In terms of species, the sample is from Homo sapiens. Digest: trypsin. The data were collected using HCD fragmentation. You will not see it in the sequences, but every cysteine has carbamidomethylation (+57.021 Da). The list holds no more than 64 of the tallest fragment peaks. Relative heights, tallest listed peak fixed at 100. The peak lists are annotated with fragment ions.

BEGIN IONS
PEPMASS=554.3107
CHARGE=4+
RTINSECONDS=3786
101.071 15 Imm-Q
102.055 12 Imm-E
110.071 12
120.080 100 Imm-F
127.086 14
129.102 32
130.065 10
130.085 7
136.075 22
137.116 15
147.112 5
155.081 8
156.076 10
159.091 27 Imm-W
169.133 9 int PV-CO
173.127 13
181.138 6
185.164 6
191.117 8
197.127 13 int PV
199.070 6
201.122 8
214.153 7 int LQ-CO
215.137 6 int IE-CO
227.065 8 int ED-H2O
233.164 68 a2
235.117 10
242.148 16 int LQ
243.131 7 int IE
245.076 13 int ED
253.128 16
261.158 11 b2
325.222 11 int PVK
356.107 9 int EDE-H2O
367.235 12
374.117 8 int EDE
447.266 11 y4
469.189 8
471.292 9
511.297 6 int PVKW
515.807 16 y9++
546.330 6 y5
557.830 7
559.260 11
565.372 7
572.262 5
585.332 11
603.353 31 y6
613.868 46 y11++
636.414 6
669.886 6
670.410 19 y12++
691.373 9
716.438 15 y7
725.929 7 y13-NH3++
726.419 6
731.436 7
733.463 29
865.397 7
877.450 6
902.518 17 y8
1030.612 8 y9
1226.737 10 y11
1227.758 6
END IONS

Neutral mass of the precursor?
2213.214 Da, calculated as (m/z − 1.00728) × 4.

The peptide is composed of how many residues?
19 amino acid residues.

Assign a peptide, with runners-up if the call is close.
FIEDELQIPVKWIGVGKSR
Chance of being right: 99%

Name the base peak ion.
Ion: Imm-F. m/z: 120.080. Corresponds to the immonium ion of phenylalanine.

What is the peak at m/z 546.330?
That peak, m/z 546.330, is y5: the last 5 residues (VGKSR), charge 1+.